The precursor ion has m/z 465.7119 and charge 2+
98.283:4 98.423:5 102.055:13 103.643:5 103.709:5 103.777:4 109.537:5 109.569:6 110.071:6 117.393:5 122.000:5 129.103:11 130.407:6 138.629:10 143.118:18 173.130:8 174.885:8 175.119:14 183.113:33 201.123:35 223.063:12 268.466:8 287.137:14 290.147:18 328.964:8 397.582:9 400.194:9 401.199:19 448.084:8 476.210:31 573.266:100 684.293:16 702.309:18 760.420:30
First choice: EVEPGEDR
Conf.: 99%
Theoretical neutral mass: 929.4090 Da | Share of listed intensity explained: 51% | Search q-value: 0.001 | Measured neutral mass: 929.409 Da | Order taken from the database: E1-V2, G5-E6
Fragment assignments:
98.283 4 ?
98.423 5 ?
102.055 13 a(1)
103.643 5 ?
103.709 5 ?
103.777 4 ?
109.537 5 ?
109.569 6 ?
110.071 6 ?
117.393 5 ?
122.000 5 ?
129.103 11 ?
130.407 6 ?
138.629 10 ?
143.118 18 ?
173.130 8 ?
174.885 8 ?
175.119 14 y(1)
183.113 33 ?
201.123 35 a(2)
223.063 12 ?
268.466 8 ?
287.137 14 y(5)^2
290.147 18 y(2)
328.964 8 ?
397.582 9 ?
400.194 9 ?
401.199 19 ?
448.084 8 ?
476.210 31 y(4)
573.266 100 y(5)
684.293 16 y(6)-H2O
702.309 18 y(6)
760.420 30 ?

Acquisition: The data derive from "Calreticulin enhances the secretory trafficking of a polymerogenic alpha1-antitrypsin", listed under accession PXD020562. Taxon: Homo sapiens. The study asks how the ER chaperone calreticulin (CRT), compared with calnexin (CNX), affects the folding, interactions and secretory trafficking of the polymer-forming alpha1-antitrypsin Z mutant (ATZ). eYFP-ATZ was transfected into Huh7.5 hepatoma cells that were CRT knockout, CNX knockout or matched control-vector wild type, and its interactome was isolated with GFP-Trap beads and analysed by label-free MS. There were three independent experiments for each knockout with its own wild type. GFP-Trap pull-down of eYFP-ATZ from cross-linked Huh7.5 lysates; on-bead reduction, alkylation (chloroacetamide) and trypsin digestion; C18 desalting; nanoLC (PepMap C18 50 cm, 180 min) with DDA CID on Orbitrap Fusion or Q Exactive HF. Proteins were subjected to digestion with trypsin. Fragmentation | HCD.